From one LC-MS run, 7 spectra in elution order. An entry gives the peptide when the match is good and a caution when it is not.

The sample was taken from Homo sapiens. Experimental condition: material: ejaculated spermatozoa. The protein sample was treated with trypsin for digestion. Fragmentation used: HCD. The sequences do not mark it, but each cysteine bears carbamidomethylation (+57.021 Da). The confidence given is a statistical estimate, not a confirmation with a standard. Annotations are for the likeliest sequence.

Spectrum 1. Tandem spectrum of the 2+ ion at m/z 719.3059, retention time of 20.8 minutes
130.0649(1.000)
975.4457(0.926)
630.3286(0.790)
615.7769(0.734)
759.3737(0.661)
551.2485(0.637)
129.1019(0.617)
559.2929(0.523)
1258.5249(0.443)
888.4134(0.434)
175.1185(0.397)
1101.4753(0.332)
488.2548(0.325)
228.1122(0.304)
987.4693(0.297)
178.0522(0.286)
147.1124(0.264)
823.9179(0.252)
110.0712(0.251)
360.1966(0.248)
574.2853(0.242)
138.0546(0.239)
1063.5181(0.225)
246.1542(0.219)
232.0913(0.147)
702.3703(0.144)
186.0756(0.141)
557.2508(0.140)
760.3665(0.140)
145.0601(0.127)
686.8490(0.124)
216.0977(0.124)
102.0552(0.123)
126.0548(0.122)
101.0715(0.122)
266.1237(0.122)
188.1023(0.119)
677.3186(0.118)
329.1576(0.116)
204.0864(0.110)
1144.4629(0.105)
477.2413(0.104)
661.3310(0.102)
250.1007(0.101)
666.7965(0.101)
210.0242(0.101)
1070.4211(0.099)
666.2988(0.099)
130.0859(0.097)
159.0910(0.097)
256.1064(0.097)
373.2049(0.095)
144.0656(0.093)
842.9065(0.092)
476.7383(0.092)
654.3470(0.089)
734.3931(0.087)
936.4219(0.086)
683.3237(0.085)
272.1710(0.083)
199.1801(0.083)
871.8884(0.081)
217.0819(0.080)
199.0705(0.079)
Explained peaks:
mz,ion
101.07,Q immonium
102.06,E immonium
159.09,W immonium
175.12,y1
246.15,y2
360.20,y3
488.25,y4
559.29,y5
615.78,y11-H2O^2+
630.33,y6
759.37,y7
888.41,y8
975.45,y9
Possible peptides:
#1 [Acetyl]-M[Oxidation]SWSEEAAQNAR (firm, 99%)
Matched intensity: 38%

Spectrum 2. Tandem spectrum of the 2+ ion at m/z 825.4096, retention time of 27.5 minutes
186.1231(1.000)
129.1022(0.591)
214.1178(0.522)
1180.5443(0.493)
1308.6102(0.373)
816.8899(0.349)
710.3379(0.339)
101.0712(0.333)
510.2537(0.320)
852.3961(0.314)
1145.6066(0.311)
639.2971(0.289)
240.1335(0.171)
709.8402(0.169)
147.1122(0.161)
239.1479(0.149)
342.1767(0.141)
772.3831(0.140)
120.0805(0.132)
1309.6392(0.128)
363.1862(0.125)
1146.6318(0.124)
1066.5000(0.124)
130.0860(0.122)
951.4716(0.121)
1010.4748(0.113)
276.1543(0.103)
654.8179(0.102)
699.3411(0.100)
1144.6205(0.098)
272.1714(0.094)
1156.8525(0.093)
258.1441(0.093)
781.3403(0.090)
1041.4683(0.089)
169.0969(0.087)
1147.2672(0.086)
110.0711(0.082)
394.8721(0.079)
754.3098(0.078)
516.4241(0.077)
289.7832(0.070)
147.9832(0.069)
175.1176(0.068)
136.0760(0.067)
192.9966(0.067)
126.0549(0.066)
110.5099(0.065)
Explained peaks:
mz,ion
101.07,Q immonium
120.08,F immonium
129.10,y1-H2O
130.09,y1-NH3
147.11,y1
186.12,a2
214.12,b2
258.14,y2-H2O
276.15,y2
342.18,b3
363.19,y3
510.25,y4
639.30,y5
654.82,y11^2+
699.34,b6
709.84,y12-H2O^2+
710.34,y12-NH3^2+
816.89,p-NH3^2+
951.47,y8
1066.50,y9
1180.54,y10
Possible peptides:
#1 NVQKNDVNVEFSEK (firm, 99%)
Matched intensity: 64%

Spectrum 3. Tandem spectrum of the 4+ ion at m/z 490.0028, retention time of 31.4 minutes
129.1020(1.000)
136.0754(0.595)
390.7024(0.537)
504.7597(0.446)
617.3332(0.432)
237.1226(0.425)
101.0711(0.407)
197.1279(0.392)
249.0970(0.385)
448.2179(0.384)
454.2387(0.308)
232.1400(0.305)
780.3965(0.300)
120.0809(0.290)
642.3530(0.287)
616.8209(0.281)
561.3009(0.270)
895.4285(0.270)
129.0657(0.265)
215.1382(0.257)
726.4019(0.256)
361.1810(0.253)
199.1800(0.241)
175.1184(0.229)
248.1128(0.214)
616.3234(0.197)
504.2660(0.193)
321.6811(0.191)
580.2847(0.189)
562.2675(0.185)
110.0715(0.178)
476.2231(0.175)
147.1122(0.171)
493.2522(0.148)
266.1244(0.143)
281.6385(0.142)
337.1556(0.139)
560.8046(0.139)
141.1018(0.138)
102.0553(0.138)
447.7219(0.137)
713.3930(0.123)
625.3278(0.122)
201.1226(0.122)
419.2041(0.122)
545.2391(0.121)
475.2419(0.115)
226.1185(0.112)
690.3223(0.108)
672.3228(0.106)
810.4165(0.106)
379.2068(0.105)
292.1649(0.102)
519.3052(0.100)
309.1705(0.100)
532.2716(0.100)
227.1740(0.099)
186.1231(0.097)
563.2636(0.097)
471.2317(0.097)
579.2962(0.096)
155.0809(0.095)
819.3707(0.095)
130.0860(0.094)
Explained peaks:
mz,ion
101.07,a1
102.06,E immonium
110.07,H immonium
136.08,Y immonium
175.12,y1
199.18,int. LL-CO
227.17,int. LL
232.14,y2
248.11,b2-H2O
249.10,b2-NH3
266.12,b2
281.64,b6-H2O^2+
292.16,int. YK
309.17,y5^2+
361.18,y3
379.21,b3
390.70,y6^2+
419.20,b4-NH3
448.22,y7^2+
471.23,y4-H2O
475.24,b9^2+
476.22,b5-NH3
493.25,b5
504.76,y8^2+
561.30,y9^2+
562.27,b6-H2O
563.26,b6-NH3
580.28,b6
616.32,y10-H2O^2+
616.82,y10-NH3^2+
617.33,y5
625.33,y10^2+
690.32,b7-H2O
780.40,y6
819.37,b8-NH3
895.43,y7
Possible peptides:
#1 QHLGGSQQLLN[Deamidated]YKQEGR (good, 95%)
Matched intensity: 58%

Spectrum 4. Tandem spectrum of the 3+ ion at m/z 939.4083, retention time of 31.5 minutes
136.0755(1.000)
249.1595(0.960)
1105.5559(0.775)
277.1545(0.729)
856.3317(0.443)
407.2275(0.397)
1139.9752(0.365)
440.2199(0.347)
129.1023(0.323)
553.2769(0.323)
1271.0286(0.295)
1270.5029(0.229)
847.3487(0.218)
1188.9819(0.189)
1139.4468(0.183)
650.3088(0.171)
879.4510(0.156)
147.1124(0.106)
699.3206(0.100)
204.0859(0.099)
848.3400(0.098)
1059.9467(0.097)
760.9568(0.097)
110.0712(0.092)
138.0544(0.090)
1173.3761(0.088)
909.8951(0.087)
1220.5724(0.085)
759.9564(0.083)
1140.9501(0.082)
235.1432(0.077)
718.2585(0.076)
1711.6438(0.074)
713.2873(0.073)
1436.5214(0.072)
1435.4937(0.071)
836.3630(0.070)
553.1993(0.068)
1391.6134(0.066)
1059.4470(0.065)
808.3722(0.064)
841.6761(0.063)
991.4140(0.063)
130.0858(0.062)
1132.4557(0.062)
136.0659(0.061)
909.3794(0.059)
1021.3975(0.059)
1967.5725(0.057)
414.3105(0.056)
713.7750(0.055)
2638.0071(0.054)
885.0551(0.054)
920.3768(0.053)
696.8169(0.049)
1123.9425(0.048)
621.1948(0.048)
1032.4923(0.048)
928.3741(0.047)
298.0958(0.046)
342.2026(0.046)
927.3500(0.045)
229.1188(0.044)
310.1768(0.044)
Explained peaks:
mz,ion
110.07,H immonium
129.10,y1-H2O
130.09,y1-NH3
136.08,Y immonium
147.11,y1
249.16,a2
277.15,b2
298.10,int. CH
310.18,y2
407.23,y3
440.22,b3
553.28,y9^2+
650.31,y5
699.32,b5
713.29,b10^2+
808.37,a6
836.36,b6
847.35,y20^3+
856.33,b13^2+
879.45,y7
909.38,y15^2+
1059.45,y17^2+
1059.95,y17^2+ 13C
1105.56,y9
1132.46,b18-NH3^2+
1139.45,y18^2+
1140.95,b18^2+
1188.98,y19^2+
1220.57,y10
1270.50,y20^2+
1391.61,y12
1711.64,b13
Possible peptides:
#1 YLYVCHYCHEGNDPETKNEPYK (firm, 99%)
Matched intensity: 75%

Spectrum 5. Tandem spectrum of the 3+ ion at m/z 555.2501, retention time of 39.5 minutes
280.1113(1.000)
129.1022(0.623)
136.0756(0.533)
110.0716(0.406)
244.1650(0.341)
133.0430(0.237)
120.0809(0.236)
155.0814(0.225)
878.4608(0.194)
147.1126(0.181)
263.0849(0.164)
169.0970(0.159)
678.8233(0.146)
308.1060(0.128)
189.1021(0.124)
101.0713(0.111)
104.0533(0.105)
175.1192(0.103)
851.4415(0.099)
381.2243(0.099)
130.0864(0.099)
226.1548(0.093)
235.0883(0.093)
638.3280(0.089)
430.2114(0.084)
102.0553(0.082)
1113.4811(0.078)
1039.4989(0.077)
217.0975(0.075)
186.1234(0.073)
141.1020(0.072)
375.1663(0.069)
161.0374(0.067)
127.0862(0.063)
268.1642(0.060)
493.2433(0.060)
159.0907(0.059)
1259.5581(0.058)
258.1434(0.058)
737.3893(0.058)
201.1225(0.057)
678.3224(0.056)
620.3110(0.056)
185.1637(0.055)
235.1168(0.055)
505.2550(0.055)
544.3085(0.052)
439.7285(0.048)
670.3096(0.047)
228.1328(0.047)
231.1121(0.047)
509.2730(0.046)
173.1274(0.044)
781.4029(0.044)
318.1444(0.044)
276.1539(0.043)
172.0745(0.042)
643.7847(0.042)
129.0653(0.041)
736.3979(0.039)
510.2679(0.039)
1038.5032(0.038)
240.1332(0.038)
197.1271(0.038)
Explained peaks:
mz,ion
101.07,Q immonium
104.05,M immonium
110.07,H immonium
120.08,F immonium
127.09,int. PG-CO
129.10,y1-H2O
130.09,y1-NH3
133.04,a1
136.08,Y immonium
147.11,y1
155.08,int. PG
226.15,y2-H2O
228.13,int. VQ
235.12,int. HP
244.17,y2
280.11,a2
308.11,b2
318.14,int. PGY
375.17,int. PGYG
381.22,y3
493.24,y4-NH3
510.27,y4
638.33,y5
670.31,y12-NH3^2+
678.82,y12^2+
737.39,y6
851.44,y7
1039.50,y9
Possible peptides:
#1 CFPGYGMNVQQ[Deamidated]HPK (fair, 70%)
#2 CFPGYGMNVQ[Deamidated]QHPK (speculative, 25%)

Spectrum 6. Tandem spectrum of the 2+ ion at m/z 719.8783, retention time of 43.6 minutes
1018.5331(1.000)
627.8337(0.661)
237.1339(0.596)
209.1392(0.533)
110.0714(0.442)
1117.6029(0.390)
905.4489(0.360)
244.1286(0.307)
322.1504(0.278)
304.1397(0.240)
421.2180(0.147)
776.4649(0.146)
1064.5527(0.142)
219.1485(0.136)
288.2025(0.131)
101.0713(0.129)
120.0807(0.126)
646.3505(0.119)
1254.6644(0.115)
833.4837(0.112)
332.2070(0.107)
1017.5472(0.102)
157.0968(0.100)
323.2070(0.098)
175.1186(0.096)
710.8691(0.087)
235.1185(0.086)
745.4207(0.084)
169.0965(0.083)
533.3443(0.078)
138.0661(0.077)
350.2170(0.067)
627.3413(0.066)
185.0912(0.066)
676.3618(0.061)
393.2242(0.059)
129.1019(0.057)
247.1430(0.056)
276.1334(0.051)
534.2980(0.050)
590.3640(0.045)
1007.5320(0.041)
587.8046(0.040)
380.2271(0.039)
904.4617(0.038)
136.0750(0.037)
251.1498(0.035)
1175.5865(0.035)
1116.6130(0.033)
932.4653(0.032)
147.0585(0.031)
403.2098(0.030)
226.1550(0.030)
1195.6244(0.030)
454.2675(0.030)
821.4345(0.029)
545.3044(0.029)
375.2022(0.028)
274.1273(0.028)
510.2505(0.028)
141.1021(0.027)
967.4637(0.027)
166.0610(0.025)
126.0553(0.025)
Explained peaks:
mz,ion
101.07,Q immonium
110.07,H immonium
157.10,a2
175.12,y1
185.09,b2
209.14,int. HV-CO
235.12,int. PH
237.13,int. HV
288.20,y2
304.14,b3-H2O
322.15,b3
350.22,int. HVL
393.22,a4
403.21,b4-H2O
421.22,b4
510.25,int. HVLC
534.30,b5
545.30,y4
627.83,y10^2+
646.35,y5
676.36,y11^2+
710.87,p-H2O^2+
745.42,y6
905.45,y7
1018.53,y8
1117.60,y9
1254.66,y10
Possible peptides:
#1 SPHVLCVTQQ[Deamidated]LR (fair, 65%)
#2 SPHVLCVTQ[Deamidated]QLR (speculative, 35%)

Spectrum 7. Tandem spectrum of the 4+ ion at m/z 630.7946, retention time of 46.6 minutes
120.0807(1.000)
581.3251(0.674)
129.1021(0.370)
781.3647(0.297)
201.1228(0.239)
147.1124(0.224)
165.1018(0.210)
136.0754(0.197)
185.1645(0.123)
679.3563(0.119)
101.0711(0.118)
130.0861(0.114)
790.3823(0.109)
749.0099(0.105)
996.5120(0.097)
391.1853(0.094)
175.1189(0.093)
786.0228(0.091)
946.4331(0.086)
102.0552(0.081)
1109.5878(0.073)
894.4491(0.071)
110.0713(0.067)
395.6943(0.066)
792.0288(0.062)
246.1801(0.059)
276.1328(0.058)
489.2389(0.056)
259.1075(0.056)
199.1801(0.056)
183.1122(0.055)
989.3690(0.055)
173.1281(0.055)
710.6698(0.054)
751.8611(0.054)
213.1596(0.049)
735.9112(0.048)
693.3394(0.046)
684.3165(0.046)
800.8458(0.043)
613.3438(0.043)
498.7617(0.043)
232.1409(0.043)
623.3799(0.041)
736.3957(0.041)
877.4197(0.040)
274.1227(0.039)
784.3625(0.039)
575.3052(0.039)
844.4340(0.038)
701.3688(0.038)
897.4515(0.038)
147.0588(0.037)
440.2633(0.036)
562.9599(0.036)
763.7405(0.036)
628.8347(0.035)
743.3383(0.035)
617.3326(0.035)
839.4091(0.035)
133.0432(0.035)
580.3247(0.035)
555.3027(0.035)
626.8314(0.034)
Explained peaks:
mz,ion
101.07,Q immonium
102.06,E immonium
120.08,F immonium
129.10,y1-H2O
130.09,y1-NH3
136.08,Y immonium
147.11,y1
246.18,y2
259.11,b2-NH3
276.13,b2
555.30,y9^2+
623.38,y5
628.83,y10^2+
693.34,y11^2+
749.01,y18^3+
792.03,b19^3+
1109.59,y9
Possible peptides:
#1 FQNDRTEDEQ[Deamidated]FNDEKTYLVK (tentative, 55%)
#2 FQN[Deamidated]DRTEDEQFNDEKTYLVK (speculative, 30%)